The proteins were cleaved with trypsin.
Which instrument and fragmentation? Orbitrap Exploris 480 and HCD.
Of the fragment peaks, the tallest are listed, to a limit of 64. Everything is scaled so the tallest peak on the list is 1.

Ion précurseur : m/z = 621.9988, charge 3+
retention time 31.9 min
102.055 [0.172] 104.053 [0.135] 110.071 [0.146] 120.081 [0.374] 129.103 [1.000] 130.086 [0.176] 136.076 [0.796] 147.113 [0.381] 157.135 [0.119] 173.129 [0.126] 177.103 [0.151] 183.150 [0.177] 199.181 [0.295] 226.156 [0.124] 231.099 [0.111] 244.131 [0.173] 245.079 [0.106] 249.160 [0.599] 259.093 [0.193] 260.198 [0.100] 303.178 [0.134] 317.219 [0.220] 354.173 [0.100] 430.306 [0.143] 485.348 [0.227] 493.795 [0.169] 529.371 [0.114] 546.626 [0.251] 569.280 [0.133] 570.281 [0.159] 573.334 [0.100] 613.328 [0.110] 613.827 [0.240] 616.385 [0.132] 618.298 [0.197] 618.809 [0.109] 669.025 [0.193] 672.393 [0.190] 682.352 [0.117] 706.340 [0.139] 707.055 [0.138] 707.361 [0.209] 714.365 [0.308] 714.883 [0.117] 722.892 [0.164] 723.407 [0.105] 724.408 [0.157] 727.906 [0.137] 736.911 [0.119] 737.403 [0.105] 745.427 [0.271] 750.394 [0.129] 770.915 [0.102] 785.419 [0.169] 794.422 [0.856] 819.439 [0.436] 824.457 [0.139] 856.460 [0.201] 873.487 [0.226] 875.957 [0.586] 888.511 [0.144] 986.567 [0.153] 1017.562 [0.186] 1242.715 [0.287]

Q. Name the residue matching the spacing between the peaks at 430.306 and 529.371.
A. Between the peaks lies a gap of 99.065, matching valine (V), for which the residue mass is 99.068.

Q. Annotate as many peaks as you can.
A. 129.103 y1-H2O | 794.422 y14^2 | 136.076 imm Y | 249.160 a2 | 875.957 y15^2 | 147.113 y1 | 1242.715 y11 | 317.219 y3 | 672.393 y12^2 | 1017.562 y9 | 130.086 y1-NH3 | 102.055 imm E | 785.419 y14-H2O^2 | 888.511 y8 | 430.306 y4 | 727.906 y13-H2O^2 | 104.053 imm M | 736.911 y13^2 | 529.371 y5 | 573.334 y10^2 | 260.198 y2

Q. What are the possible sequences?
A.
  LYDETPKEDMIVLGLK: 99%

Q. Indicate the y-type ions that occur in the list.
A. y1, y2, y3, y4, y5, y8, y9, y10, y11, y12, y13, y14 and y15.

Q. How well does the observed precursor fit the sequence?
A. +2.5 ppm, based on a calculated m/z of 621.9973.

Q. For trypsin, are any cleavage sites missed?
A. It contains 1, located after K7.

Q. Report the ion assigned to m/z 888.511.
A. Assignment for m/z 888.511: y8, i.e. the last 8 residues (DMIVLGLK), charge 1+.